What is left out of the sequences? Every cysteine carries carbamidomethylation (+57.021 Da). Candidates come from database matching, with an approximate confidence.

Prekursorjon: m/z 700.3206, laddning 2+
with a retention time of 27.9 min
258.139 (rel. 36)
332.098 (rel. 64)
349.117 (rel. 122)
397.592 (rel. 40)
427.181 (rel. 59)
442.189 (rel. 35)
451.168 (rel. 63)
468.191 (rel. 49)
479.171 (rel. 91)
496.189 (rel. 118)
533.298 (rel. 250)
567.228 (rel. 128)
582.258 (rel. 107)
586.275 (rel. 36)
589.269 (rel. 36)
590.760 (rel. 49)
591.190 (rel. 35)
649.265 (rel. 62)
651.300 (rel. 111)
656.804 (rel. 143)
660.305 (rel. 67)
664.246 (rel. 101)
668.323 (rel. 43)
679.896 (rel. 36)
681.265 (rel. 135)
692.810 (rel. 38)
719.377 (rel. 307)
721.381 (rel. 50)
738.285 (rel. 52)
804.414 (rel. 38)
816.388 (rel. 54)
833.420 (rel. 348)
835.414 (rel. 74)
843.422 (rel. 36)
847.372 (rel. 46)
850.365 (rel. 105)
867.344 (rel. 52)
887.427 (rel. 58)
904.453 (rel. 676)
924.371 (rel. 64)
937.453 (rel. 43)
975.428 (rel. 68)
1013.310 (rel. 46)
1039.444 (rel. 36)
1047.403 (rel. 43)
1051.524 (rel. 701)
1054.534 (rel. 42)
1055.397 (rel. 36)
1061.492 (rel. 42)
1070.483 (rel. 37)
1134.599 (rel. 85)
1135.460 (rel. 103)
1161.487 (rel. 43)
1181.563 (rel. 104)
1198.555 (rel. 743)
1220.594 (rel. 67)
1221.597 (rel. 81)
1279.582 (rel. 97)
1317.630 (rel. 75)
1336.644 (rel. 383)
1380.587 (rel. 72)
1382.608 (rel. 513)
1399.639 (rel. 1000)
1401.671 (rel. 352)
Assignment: SNM(ox)FANWGDITK
P(correct): 99%
Other possibilities: none in contention
PTMs: oxidation on M3
Formula: C61H90N16O20S
Theoretical neutral mass: 1398.6238 Da
Precursor error: +2.0 ppm
Matched intensity: 59%
Identified fragments: 349.117 = b(3), 468.191 = a(4), 496.189 = b(4), 533.298 = y(5), 567.228 = b(5), 656.804 = y(11)^2+, 664.246 = b(6)-NH3, 668.323 = prec-CH4SO^2+, 681.265 = b(6), 719.377 = y(6), 816.388 = y(7)-NH3, 833.420 = y(7), 867.344 = b(7), 887.427 = y(8)-NH3, 904.453 = y(8), 924.371 = b(8), 1051.524 = y(9), 1135.460 = b(10)-NH3, 1198.555 = y(10), 1399.639 = prec

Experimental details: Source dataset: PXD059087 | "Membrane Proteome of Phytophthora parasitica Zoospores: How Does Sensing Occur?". Sample organism: Phytophthora nicotianae. Conditions of this sample: material: zoospore flagella membrane fraction; time: zoospore stage; medium: V8 liquid medium, then 2% water agar for 7 days, zoospores released in water; extract: membrane-enriched (Mem-PER), SDS-PAGE gel band in-gel tryptic digest. The protein sample was treated with trypsin for digestion. Mass spectrometer: timsTOF Pro.